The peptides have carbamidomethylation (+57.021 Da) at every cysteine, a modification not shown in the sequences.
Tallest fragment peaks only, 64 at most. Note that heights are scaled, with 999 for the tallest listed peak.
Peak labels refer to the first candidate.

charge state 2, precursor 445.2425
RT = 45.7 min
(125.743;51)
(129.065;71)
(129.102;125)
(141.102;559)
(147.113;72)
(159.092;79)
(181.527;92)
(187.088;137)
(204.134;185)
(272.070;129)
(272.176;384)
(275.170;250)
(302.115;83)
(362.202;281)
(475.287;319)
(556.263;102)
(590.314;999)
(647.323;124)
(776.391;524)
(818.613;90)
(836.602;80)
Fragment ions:
147.113 y1 +K
204.134 y2 +G
275.170 y3 +A
362.202 y4 +S
475.287 y5 +L
590.314 y6 +D
776.391 y7 +W
129.102 y1-H2O
272.176 a2
129.065 AG internal
302.115 WD internal
159.092 imm W
Assignment: LWDLSAGK (90%); or IWDLASGK (5%)
Mods: none | Molecular formula: C41H64N10O12 | Monoisotopic mass: 888.4705 Da | Precursor error: -0.1 ppm | Explained intensity: 71% | Backbone bonds with an ion: 7 of 7 | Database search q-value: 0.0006

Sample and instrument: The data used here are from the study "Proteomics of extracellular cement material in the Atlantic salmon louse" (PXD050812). Organism(s): Lepeophtheirus salmonis. Digestion of the proteins employed trypsin. Instrument: Orbitrap Eclipse, HCD.